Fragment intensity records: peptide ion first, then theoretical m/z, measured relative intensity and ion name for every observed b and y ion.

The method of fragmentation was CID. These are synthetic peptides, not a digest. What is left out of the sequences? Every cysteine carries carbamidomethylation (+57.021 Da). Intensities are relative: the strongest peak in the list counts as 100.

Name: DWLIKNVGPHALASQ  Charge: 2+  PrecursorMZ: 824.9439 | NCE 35
<peaks>
- 302.1135 (35) (b(2))
- 415.1976 (55) (b(3))
- 418.2296 (6) (y(4))
- 489.2667 (6) (y(5))
- 528.2817 (23) (b(4))
- 561.3067 (6) (y(11)++)
- 580.8142 (13) (b(10)++)
- 616.3328 (32) (b(11)++)
- 617.8488 (13) (y(12)++)
- 626.3256 (10) (y(6))
- 656.3766 (3) (b(5))
- 672.8748 (35) (b(12)++)
- 674.3908 (19) (y(13)++)
- 708.3933 (55) (b(13)++)
- 723.3784 (29) (y(7))
- 751.9094 (100) (b(14)++)
- 767.4304 (71) (y(14)++)
- 770.4196 (13) (b(6))
- 780.3999 (65) (y(8))
- 869.4880 (32) (b(7))
- 879.4683 (16) (y(9))
- 926.5094 (13) (b(8))
- 993.5112 (45) (y(10))
- 1121.6062 (52) (y(11))
- 1160.6211 (16) (b(10))
- 1231.6582 (19) (b(11))
- 1234.6902 (19) (y(12))
- 1344.7423 (10) (b(12))
- 1347.7743 (3) (y(13))
- 1502.8114 (10) (b(14))
</peaks>

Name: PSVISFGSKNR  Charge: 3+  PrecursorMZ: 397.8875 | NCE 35
<peaks>
- 185.0921 (7) (b(2))
- 252.6481 (1) (y(4)++)
- 281.1588 (4) (y(5)++)
- 284.1605 (2) (b(3))
- 289.1619 (3) (y(2))
- 354.6930 (3) (y(6)++)
- 417.2568 (2) (y(3))
- 454.7511 (33) (y(8)++)
- 484.2766 (2) (b(5))
- 504.2889 (69) (y(4))
- 547.8013 (100) (y(10)++)
- 561.3104 (8) (y(5))
- 708.3787 (2) (y(6))
- 795.4108 (6) (y(7))
</peaks>

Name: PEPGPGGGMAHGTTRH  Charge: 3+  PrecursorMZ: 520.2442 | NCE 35
<peaks>
- 227.1026 (15) (b(2))
- 381.1768 (1) (b(4))
- 413.2256 (2) (y(3))
- 484.2300 (2) (y(9)++)
- 494.7189 (2) (b(11)++)
- 512.7407 (1) (y(10)++)
- 514.2732 (2) (y(4))
- 571.2947 (2) (y(5))
- 589.7778 (6) (y(12)++)
- 618.2886 (3) (y(13)++)
- 666.8149 (100) (y(14)++)
- 702.3279 (3) (b(15)++)
</peaks>

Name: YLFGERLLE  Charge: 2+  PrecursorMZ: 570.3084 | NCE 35
<peaks>
- 261.1445 (5) (y(2))
- 277.1547 (33) (b(2))
- 374.2286 (1) (y(3))
- 424.2231 (7) (b(3))
- 432.2347 (21) (y(7)++)
- 440.2398 (6) (b(7)++)
- 481.2445 (2) (b(4))
- 488.7767 (2) (y(8)++)
- 496.7818 (24) (b(8)++)
- 530.3297 (5) (y(4))
- 610.2871 (2) (b(5))
- 659.3723 (5) (y(5))
- 716.3937 (37) (y(6))
- 766.3882 (4) (b(6))
- 863.4622 (100) (y(7))
- 879.4723 (13) (b(7))
- 976.5462 (2) (y(8))
- 992.5564 (22) (b(8))
</peaks>

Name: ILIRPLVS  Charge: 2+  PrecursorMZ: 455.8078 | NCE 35
<peaks>
- 205.1183 (3) (y(2))
- 227.1754 (31) (b(2))
- 340.2595 (3) (b(3))
- 342.7238 (3) (y(6)++)
- 353.7523 (2) (b(6)++)
- 399.2658 (3) (y(7)++)
- 403.2866 (100) (b(7)++)
- 415.2551 (9) (y(4))
- 496.3606 (10) (b(4))
- 571.3562 (11) (y(5))
- 684.4403 (81) (y(6))
- 706.4974 (14) (b(6))
- 797.5244 (4) (y(7))
- 805.5658 (27) (b(7))
</peaks>

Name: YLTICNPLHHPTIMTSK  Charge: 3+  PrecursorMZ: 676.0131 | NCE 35
<peaks>
- 277.1547 (5) (b(2))
- 378.2024 (3) (b(3))
- 389.2124 (1) (y(7)++)
- 457.7419 (3) (y(8)++)
- 491.2864 (1) (b(4))
- 526.2713 (2) (y(9)++)
- 579.3171 (3) (y(5))
- 625.3110 (3) (b(10)++)
- 631.3397 (6) (y(11)++)
- 688.3612 (4) (y(12)++)
- 768.3765 (30) (y(13)++)
- 777.4175 (6) (y(7))
- 824.9185 (22) (y(14)++)
- 875.4424 (100) (y(15)++)
- 914.4764 (2) (y(8))
- 931.9844 (5) (y(16)++)
- 940.4633 (3) (b(16)++)
</peaks>

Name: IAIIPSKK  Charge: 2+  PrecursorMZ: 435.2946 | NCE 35
<peaks>
- 147.1128 (1) (y(1))
- 185.1284 (41) (b(2))
- 286.6920 (1) (y(5)++)
- 298.2125 (41) (b(3))
- 343.2340 (17) (y(6)++)
- 362.2398 (3) (y(3))
- 378.7525 (29) (y(7)++)
- 411.2966 (15) (b(4))
- 459.2926 (97) (y(4))
- 572.3766 (52) (y(5))
- 685.4607 (100) (y(6))
- 723.4763 (1) (b(7))
- 756.4978 (19) (y(7))
</peaks>

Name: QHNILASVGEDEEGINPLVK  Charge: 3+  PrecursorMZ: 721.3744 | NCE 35
<peaks>
- 246.1812 (5) (y(2))
- 359.2653 (2) (y(3))
- 432.2403 (1) (b(8)++)
- 456.3181 (40) (y(4))
- 460.7511 (2) (b(9)++)
- 493.2518 (2) (b(4))
- 499.7795 (2) (y(9)++)
- 525.2723 (5) (b(10)++)
- 557.2930 (4) (y(10)++)
- 570.3610 (71) (y(5))
- 582.7858 (9) (b(11)++)
- 606.3358 (4) (b(5))
- 621.8143 (5) (y(11)++)
- 647.3071 (26) (b(12)++)
- 650.3250 (12) (y(12)++)
- 677.3729 (14) (b(6))
- 683.4450 (23) (y(6))
- 699.8592 (11) (y(13)++)
- 711.8284 (52) (b(13)++)
- 740.3392 (3) (b(14)++)
- 740.4665 (78) (y(7))
- 743.3752 (12) (y(14)++)
- 764.4050 (6) (b(7))
- 778.8937 (9) (y(15)++)
- 796.8812 (55) (b(15)++)
- 835.4358 (2) (y(16)++)
- 853.9026 (69) (b(16)++)
- 863.4734 (11) (b(8))
- 869.5091 (22) (y(8))
- 902.4290 (2) (b(17)++)
- 920.4948 (2) (b(9))
- 958.9711 (21) (b(18)++)
- 998.5517 (7) (y(9))
- 1008.5052 (100) (b(19)++)
- 1049.5375 (3) (b(10))
- 1113.5786 (8) (y(10))
- 1164.5643 (2) (b(11))
- 1242.6212 (2) (y(11))
- 1299.6427 (4) (y(12))
</peaks>

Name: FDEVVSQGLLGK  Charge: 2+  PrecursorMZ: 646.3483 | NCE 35
<peaks>
- 204.1343 (11) (y(2))
- 263.1026 (13) (b(2))
- 317.2183 (21) (y(3))
- 392.1452 (32) (b(3))
- 401.2451 (16) (y(8)++)
- 430.3024 (5) (y(4))
- 450.7793 (5) (y(9)++)
- 487.3239 (24) (y(5))
- 491.2137 (45) (b(4))
- 515.3006 (16) (y(10)++)
- 572.8140 (13) (y(11)++)
- 590.2820 (39) (b(5))
- 615.3824 (32) (y(6))
- 677.3141 (16) (b(6))
- 702.4145 (89) (y(7))
- 801.4828 (100) (y(8))
- 805.3727 (16) (b(7))
- 862.3941 (5) (b(8))
- 900.5513 (24) (y(9))
- 975.4782 (16) (b(9))
- 1029.5939 (26) (y(10))
- 1088.5623 (34) (b(10))
- 1144.6208 (11) (y(11))
- 1145.5837 (16) (b(11))
</peaks>

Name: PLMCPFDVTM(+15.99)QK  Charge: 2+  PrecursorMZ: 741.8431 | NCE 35
<peaks>
- 211.1441 (4) (b(2))
- 275.1714 (3) (y(2))
- 342.1846 (9) (b(3))
- 422.2068 (4) (y(3))
- 491.2391 (4) (y(8)++)
- 502.2152 (26) (b(4))
- 523.2545 (13) (y(4))
- 571.2545 (9) (y(9)++)
- 599.2680 (1) (b(5))
- 622.3229 (19) (y(5))
- 636.7747 (11) (y(10)++)
- 693.3167 (3) (y(11)++)
- 861.3633 (18) (b(7))
- 884.4182 (4) (y(7))
- 960.4318 (5) (b(8))
- 981.4710 (100) (y(8))
- 1061.4795 (3) (b(9))
- 1141.5016 (37) (y(9))
- 1208.5149 (5) (b(10))
- 1272.5421 (26) (y(10))
- 1336.5735 (2) (b(11))
- 1385.6262 (1) (y(11))
</peaks>